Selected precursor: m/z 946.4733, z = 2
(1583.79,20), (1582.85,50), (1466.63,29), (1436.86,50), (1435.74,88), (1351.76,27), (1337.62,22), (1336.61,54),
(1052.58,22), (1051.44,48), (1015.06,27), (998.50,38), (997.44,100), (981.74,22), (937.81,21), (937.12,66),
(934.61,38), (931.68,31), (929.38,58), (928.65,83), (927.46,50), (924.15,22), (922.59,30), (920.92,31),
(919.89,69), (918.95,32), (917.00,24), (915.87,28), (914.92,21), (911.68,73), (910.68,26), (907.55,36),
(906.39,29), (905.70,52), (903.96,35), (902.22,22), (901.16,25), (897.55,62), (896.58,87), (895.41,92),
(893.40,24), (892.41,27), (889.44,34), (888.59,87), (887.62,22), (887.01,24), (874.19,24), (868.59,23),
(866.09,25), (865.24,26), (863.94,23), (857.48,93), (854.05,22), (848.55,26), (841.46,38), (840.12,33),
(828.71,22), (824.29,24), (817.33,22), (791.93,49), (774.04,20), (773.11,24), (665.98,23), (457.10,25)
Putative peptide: VNLVDSNVRPLEVFMC(+57.02)
Estimated confidence: confident, 99%
Modifications: carbamidomethylation on C16; Elemental formula: C82H134N22O25S2; Precursor mass error: -0.6 ppm; Intensity explained: 39%; Bond coverage: 9 of 15; Precursor neutral mass: 1890.932 Da; Cleavage: one end was not made by the enzyme
Marked peaks:
(1583.79,20) b14+ isotope, (1582.85,50) b14+, (1466.63,29) y12+, (1436.86,50) b13+ isotope, (1435.74,88) b13+, (1351.76,27) y11+, (1337.62,22) b12+ isotope, (1336.61,54) b12+,
(1052.58,22) y8+ isotope, (1051.44,48) y8+, (1015.06,27) unassigned, (998.50,38) b9+ isotope, (997.44,100) b9+, (981.74,22) unassigned, (937.81,21) unassigned, (937.12,66) parent-H2O++,
(934.61,38) unassigned, (931.68,31) unassigned, (929.38,58) unassigned, (928.65,83) unassigned, (927.46,50) unassigned, (924.15,22) unassigned, (922.59,30) unassigned, (920.92,31) unassigned,
(919.89,69) unassigned, (918.95,32) unassigned, (917.00,24) unassigned, (915.87,28) unassigned, (914.92,21) unassigned, (911.68,73) unassigned, (910.68,26) unassigned, (907.55,36) unassigned,
(906.39,29) unassigned, (905.70,52) unassigned, (903.96,35) unassigned, (902.22,22) unassigned, (901.16,25) unassigned, (897.55,62) unassigned, (896.58,87) unassigned, (895.41,92) y7+,
(893.40,24) unassigned, (892.41,27) unassigned, (889.44,34) unassigned, (888.59,87) unassigned, (887.62,22) unassigned, (887.01,24) unassigned, (874.19,24) unassigned, (868.59,23) unassigned,
(866.09,25) unassigned, (865.24,26) unassigned, (863.94,23) unassigned, (857.48,93) b15++, (854.05,22) unassigned, (848.55,26) unassigned, (841.46,38) b8+, (840.12,33) y14++,
(828.71,22) unassigned, (824.29,24) b8-NH3+, (817.33,22) unassigned, (791.93,49) b14++, (774.04,20) unassigned, (773.11,24) unassigned, (665.98,23) unassigned, (457.10,25) y3+

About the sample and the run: The protease here was trypsin. Fragmentation by CID. MS2 resolution: low (0.5 m/z tolerance).